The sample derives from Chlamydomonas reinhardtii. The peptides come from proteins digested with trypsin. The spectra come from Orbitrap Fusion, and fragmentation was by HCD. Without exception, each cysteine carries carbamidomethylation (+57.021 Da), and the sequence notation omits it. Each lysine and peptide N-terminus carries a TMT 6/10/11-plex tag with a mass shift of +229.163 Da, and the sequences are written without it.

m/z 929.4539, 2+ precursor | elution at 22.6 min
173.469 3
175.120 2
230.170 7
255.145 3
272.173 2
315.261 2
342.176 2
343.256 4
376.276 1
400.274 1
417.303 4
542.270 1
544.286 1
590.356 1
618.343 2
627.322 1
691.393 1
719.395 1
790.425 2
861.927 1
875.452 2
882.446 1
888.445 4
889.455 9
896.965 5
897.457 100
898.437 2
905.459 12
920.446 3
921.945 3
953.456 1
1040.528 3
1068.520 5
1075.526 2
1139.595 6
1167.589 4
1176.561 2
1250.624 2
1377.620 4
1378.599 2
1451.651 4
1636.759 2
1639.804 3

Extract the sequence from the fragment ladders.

Neutral precursor mass: 1856.893 Da, from m/z 929.4539 at charge 2+.

y series, read from the C-terminus, beginning at water plus a proton (19.018):
y1 175.120: +156.102 = R
y2 272.173: +97.053 = P
y? 544.286: +272.113 = an unresolved gap
y? 953.456: +409.170 = an unresolved gap
From the final y ion to the full peptide (MH+): 904.44 = an unresolved gap

The b ladder begins at 1.007 (a proton) and is read from the N-terminus:
b1 343.256: +342.249 = L/I with the terminal +229.16
b2 400.274: +57.018 = G
b? 618.343: +218.069 = a gap that may be A + M(+15.99), or M + S (this step gives no order)
b? 719.395: +101.052 = T
b? 790.425: +71.030 = A
b? 905.459: +115.034 = D
b? 1068.520: +163.061 = Y
b? 1167.589: +99.069 = V

From b 1167.589, y 544.286 and the neutral mass: 147.03 = M(+15.99)

These singly charged ions give only part of the sequence: LG[gap 218.069]TADYVM[Oxidation][gap 272.113]PR. Any L could be I.

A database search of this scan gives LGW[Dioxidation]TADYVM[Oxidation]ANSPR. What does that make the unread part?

218.069: W[Dioxidation], 218.069 by calculation
272.113: ANS, 272.112 by calculation
Calculated mass 1856.893 Da; observed 1856.893 Da.

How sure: fairly confident, 90%
What each peak is: {"175.12": "y1 +R", "272.17": "y2 +P", "544.29": "y5 +ANS", "953.46": "y8 +YVM[Oxidation]", "343.26": "b1 +L", "400.27": "b2 +G", "618.34": "b3 +W[Dioxidation]", "719.40": "b4 +T", "790.43": "b5 +A", "905.46": "b6 +D", "1068.52": "b7 +Y", "1167.59": "b8 +V", "255.15": "y2-NH3", "342.18": "y3-NH3", "627.32": "y6-CH4SO", "889.46": "y8-CH4SO", "1075.53": "y10-CH4SO", "1176.56": "y11-CH4SO", "1451.65": "y13-CH4SO", "1250.62": "b9-CH4SO", "315.26": "a1", "590.36": "a3", "1040.53": "a7", "1139.60": "a8", "897.46": "parent-CH4SO^2", "920.45": "parent-H2O^2", "230.17": "cleaved tag"}